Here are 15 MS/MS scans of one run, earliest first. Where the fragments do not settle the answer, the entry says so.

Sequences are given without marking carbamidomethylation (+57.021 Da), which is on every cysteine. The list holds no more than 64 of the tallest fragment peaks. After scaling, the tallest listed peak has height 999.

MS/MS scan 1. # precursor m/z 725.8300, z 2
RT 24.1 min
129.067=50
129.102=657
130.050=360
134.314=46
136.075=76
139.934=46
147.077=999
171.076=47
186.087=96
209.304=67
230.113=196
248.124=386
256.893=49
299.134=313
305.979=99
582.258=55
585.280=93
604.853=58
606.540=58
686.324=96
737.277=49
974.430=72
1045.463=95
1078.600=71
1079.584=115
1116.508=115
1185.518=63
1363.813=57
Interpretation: GQYVHTGSSGAASTQ 99%
Ion assignments:
y1 147.08
y2 248.12
y1-NH3 130.05
y2-H2O 230.11
b12 1116.51
b2 186.09
b6 686.32
b11 1045.46
b5 585.28
Imm-Y 136.08
b10 974.43
b13-H2O 1185.52
y1-H2O 129.07

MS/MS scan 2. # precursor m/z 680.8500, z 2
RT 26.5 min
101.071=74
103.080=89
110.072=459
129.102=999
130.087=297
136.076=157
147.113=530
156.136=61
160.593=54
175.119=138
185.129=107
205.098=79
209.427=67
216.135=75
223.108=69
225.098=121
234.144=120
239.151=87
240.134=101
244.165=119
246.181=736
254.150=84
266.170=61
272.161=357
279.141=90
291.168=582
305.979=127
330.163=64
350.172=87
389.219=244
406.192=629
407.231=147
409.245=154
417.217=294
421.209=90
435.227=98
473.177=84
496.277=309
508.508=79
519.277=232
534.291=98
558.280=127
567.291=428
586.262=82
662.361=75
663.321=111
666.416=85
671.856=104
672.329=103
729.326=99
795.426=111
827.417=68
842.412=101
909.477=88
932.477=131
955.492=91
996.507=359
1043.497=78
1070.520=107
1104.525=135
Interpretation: KQGDHYILN(deam)GSK 99%
Ion assignments:
y1-H2O 129.10
y4 406.19
y3 291.17
y1 147.11
Imm-H 110.07
y1-NH3 130.09
y5 519.28
Imm-Y 136.08
y10 1104.53
y8 932.48
y2 234.14
y7 795.43
b9 1070.52
p-NH3++ 672.33
b7 842.41
b2-NH3 240.13
b6 729.33
b8 955.49
b2-H2O 239.15
GDHY internal 473.18
y2-H2O 216.14
Imm-Q 101.07

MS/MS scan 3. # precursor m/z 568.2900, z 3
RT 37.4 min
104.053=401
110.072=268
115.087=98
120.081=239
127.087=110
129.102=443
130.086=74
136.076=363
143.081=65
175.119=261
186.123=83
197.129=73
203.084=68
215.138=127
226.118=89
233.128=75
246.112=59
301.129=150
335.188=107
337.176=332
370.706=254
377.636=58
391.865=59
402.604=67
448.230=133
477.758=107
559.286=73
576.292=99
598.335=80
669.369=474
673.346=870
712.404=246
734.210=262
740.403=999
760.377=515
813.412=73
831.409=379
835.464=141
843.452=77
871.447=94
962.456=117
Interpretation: ARSPSVAAMASPQLCR with an M+1 precursor 99%
Ion assignments:
b8 740.40
y5 673.35
y6 760.38
b7 669.37
Imm-M 104.05
y7 831.41
y5++ 337.18
y1 175.12
b8++ 370.71
y3 448.23
y8 962.46
b7++ 335.19
y4 576.29
AA-CO internal 115.09
b9 871.45
PQ internal 226.12
b6 598.34
a9 843.45
y7-H2O 813.41
AM internal 203.08
AA internal 143.08

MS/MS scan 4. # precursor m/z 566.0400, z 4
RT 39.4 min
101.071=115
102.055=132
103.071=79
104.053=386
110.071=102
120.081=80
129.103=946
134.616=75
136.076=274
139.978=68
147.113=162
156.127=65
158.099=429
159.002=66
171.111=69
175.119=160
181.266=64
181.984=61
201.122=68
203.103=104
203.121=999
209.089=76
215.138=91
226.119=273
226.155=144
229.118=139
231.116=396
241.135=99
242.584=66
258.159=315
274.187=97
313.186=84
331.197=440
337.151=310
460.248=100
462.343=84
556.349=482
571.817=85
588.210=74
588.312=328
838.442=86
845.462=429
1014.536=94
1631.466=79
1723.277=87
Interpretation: MVEPQYQELKSEEIPKPSK with an M+1 precursor 45% / MVEPQ(deam)YQELKSEEIPKPSK 35% / MVEPQYQ(deam)ELKSEEIPKPSK 10%
Ion assignments under the best match:
a2 203.12
y1-H2O 129.10
y5 556.35
y3 331.20
b2 231.12
Imm-M 104.05
Imm-Y 136.08
y1 147.11
Imm-E 102.06
Imm-Q 101.07
y9 1014.54
y14++ 838.44
y10++ 571.82
y3-H2O 313.19

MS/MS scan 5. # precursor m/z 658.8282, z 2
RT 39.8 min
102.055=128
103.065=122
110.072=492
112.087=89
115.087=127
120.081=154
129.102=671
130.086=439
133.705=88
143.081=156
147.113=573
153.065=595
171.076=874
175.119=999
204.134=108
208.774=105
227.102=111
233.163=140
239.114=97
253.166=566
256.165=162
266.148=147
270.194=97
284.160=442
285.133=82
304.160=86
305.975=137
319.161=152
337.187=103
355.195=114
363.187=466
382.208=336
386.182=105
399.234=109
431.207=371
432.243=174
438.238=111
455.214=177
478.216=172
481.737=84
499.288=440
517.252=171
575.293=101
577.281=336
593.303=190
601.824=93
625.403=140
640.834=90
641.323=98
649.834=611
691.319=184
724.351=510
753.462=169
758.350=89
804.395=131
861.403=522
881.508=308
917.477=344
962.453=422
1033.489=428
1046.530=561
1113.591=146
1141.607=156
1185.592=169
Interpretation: (ac)-AGIATHFVDSEK 80% / something else 20%
Ion assignments:
b2 171.08
y1-H2O 129.10
p-H2O++ 649.83
b2-H2O 153.07
y1 147.11
y7 861.40
y6 724.35
Imm-H 110.07
y3 363.19
b3 284.16
y1-NH3 130.09
y9 1033.49
y8 962.45
y7++ 431.21
y5 577.28
b6 593.30
y4 478.22
y9++ 517.25
y11-H2O 1185.59
a3 256.17
a2 143.08
Imm-F 120.08
b3-H2O 266.15
Imm-E 102.06
b4 355.20
b5-H2O 438.24
THF internal 386.18
b4-H2O 337.19
b6-H2O 575.29
TH internal 239.11
y8++ 481.74
HF internal 285.13

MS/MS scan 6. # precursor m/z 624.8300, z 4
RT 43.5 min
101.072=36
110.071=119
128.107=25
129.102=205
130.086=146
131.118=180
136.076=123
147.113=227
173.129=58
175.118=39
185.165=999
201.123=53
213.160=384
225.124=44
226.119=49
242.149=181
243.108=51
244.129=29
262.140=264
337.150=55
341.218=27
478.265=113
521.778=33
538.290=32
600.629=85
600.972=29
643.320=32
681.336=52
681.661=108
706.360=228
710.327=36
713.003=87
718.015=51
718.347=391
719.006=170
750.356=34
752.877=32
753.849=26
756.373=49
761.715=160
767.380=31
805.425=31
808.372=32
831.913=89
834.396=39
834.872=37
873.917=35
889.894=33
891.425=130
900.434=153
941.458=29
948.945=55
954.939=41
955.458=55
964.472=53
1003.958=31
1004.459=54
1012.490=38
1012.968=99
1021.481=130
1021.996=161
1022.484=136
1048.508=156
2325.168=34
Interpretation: IVLQNGAHEVFNHREVNYIDK with an M+1 precursor 65% / IVLQN(deam)GAHEVFNHREVNYIDK 25%
Ion assignments under the best match:
a2 185.17
b2 213.16
y2 262.14
y1 147.11
y1-H2O 129.10
LQ internal 242.15
y19+++ 761.72
y14++ 900.43
y1-NH3 130.09
y17++ 1021.48
y14-H2O++ 891.43
Imm-Y 136.08
Imm-H 110.07
y17-NH3++ 1012.97
y13++ 831.91
y14+++ 600.63
y16-H2O++ 955.46
y16++ 964.47
y17+++ 681.34
QN internal 243.11
y17-H2O++ 1012.49
Imm-Q 101.07
y16+++ 643.32
y4 538.29
y12++ 767.38
y2-H2O 244.13
VLQ internal 341.22

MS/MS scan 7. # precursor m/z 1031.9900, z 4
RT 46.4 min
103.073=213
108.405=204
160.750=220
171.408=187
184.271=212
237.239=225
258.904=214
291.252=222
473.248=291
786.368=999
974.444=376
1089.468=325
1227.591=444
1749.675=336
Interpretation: EAENPEGEEKEAATLEVERPLPMEVEKN(deam)STPSEPGSGR with an M+1 precursor 45% / EAENPEGEEKEAATLEVERPLPMEVEKNSTPSEPGSGR with an M+2 precursor 10% / something else 45%
Ion assignments under the best match:
y8 786.37
y34+++ 1227.59
y10 974.44
y11 1089.47
y5 473.25

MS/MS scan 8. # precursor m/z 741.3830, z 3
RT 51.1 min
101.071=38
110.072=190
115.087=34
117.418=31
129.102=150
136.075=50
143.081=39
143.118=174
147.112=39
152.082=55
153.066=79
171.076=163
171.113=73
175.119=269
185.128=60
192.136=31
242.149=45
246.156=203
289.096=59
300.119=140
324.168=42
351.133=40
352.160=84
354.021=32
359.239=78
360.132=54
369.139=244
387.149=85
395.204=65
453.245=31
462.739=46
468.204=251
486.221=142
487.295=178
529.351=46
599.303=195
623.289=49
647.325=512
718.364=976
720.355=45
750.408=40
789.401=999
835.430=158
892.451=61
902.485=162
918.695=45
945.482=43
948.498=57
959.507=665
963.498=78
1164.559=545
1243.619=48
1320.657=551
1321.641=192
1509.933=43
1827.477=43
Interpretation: (ac)-AGESVLVHGASGGVGLAACQIAR 90%
Ion assignments:
y7 789.40
y6 718.36
y9 959.51
b15 1320.66
b13 1164.56
y5 647.33
y1 175.12
b5-H2O 468.20
b4-H2O 369.14
y2 246.16
b6 599.30
Imm-H 110.07
y4 487.30
GL-CO internal 143.12
b2 171.08
y8 902.49
b8 835.43
b5 486.22
b3 300.12
b4 387.15
b2-H2O 153.07
b10 963.50
y3 359.24
GL internal 171.11
y7++ 395.20
b9 892.45
LA internal 185.13
CQ internal 289.10
ACQ internal 360.13
QI internal 242.15
b10-H2O 945.48
y5++ 324.17
a2 143.08
Imm-Q 101.07

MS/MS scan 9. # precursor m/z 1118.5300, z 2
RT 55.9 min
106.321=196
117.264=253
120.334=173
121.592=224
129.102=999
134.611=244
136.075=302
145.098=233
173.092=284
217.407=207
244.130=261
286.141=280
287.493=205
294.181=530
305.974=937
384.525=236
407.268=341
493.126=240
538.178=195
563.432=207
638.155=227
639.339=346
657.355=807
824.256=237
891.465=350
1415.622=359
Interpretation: TALGDKAYAWDTNEEYLFK with an M+1 precursor 60% / TALGDKAYAWDTN(deam)EEYLFK 30%
Ion assignments under the best match:
y1-H2O 129.10
b7 657.36
y2 294.18
y11 1415.62
b9 891.47
b7-H2O 639.34
y3 407.27
Imm-Y 136.08
b2 173.09
LGD internal 286.14
DK internal 244.13
a2 145.10

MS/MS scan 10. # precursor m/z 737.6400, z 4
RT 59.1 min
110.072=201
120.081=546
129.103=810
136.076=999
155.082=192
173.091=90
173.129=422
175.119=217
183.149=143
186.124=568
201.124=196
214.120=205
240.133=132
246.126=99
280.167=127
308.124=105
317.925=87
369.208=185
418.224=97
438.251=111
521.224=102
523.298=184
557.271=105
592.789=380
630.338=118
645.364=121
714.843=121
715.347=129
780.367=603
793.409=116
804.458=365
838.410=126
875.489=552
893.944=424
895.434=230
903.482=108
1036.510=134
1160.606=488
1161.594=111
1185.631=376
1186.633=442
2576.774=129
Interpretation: AVDRDVREGADMLMVKPGMPYLDIVR with an M+1 precursor 90%
Ion assignments:
Imm-Y 136.08
b14++ 780.37
y7 875.49
y10 1160.61
y21-H2O++ 1186.63
b16++ 893.94
b11++ 592.79
y1 175.12
PG internal 155.08
b19++ 1036.51
b13++ iso1 715.35
b13++ 714.84
y7++ 438.25
b5 557.27

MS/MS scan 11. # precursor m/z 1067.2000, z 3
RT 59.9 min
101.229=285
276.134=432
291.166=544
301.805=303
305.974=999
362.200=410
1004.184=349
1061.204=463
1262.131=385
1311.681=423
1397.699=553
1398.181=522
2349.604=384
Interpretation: M(ox)KETAVFINISRGDVVNQDDLYQALASGK with an M+1 precursor 55% / something else 45%
Ion assignments:
y26++ 1397.70
y3 291.17
p-NH3+++ 1061.20
b2 276.13
y24++ 1311.68
y4 362.20
y23++ 1262.13

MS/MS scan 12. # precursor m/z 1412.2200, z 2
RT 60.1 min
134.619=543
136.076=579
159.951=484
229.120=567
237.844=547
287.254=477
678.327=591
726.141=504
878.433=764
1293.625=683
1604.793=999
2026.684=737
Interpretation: DIYDQKLTLQPVDNSTISLQMGTNK with an M+1 precursor 55% / something else 45%
Ion assignments:
y15 1604.79
y8 878.43
y12 1293.63
y6 678.33
Imm-Y 136.08
b2 229.12

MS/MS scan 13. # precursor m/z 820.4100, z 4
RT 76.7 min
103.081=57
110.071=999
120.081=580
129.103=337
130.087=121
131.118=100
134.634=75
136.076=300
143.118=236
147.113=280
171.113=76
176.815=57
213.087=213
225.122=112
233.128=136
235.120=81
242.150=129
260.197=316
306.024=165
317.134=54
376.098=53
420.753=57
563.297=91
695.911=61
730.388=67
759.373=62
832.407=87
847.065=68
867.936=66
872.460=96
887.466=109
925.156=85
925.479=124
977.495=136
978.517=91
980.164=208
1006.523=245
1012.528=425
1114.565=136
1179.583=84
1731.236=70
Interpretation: HPDLPLAVYHVSGEFAMLWHGAQAGAFDLK with an M+1 precursor 60% / something else 40%
Ion assignments:
Imm-H 110.07
Imm-F 120.08
y1-H2O 129.10
y2 260.20
Imm-Y 136.08
y1 147.11
AV-CO internal 143.12
PD internal 213.09
y11 1114.57
y10 977.50
y1-NH3 130.09
b10-H2O++ 563.30
b21++ 1179.58
b2 235.12
AV internal 171.11

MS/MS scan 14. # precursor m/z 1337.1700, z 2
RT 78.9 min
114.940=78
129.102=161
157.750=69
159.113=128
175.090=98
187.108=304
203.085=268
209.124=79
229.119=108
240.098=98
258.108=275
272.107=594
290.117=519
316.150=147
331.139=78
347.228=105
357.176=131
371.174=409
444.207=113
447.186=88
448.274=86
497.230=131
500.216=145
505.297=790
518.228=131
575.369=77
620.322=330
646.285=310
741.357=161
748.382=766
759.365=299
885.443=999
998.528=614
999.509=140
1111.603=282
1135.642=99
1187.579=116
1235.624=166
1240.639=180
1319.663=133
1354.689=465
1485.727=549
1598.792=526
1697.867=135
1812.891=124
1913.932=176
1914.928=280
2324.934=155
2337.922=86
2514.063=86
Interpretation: AMSVEQLTDVLMNEILHGADGTSIK with an M+1 precursor 99%
Ion assignments:
y9 885.44
y5 505.30
y8 748.38
y10 998.53
b3-H2O 272.11
y14 1485.73
y15 1598.79
b3 290.12
y13 1354.69
b4-H2O 371.17
y6 620.32
b6 646.29
SV internal 187.11
b7 759.37
y11 1111.60
y18 iso1 1914.93
EQ internal 258.11
b2 203.09
y12 1240.64
y18 1913.93
y23++ 1235.62
b7-H2O 741.36
y1-H2O 129.10
SVE internal 316.15
b5-H2O 500.22
y16 1697.87
b5 518.23
VEQ internal 357.18
SV-CO internal 159.11
y17 1812.89
b11 1187.58
SVEQ internal 444.21
VE internal 229.12
y3 347.23
a2 175.09
EQ-H2O internal 240.10
MSVE internal 447.19
y4 448.27

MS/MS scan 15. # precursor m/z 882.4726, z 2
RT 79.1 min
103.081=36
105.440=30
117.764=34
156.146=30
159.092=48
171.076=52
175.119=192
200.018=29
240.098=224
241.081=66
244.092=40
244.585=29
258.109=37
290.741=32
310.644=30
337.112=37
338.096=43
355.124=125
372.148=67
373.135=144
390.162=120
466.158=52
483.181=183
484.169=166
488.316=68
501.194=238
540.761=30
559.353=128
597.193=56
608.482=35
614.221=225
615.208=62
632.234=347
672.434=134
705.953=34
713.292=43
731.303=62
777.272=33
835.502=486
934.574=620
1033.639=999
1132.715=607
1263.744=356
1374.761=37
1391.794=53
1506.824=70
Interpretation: (ac)-TNDQMVVVYLASLIR 35% / something else 65%
Ion assignments:
y9 1033.64
y8 934.57
y10 1132.72
y7 835.50
y11 1263.74
b5 632.23
b4 501.19
b5-H2O 614.22
b2-H2O 240.10
y1 175.12
b4-H2O 483.18
b4-NH3 484.17
b3 373.14
y6 672.43
y5 559.35
b3-H2O 355.12
y13 1506.82
y4 488.32
b2-NH3 241.08
b5-NH3 615.21
b6 731.30
y12 1391.79
b6-H2O 713.29
DQ internal 244.09
b2 258.11
y12-NH3 1374.76

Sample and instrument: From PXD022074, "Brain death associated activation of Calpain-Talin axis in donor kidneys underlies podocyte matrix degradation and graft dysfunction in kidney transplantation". Taxon: Homo sapiens. Experimental condition: run type: fraction series; material: kidney cortex biopsy, pooled; fraction: gel slice 16. Peptides were produced with trypsin as the protease. Acquisition instrument: Q Exactive HF.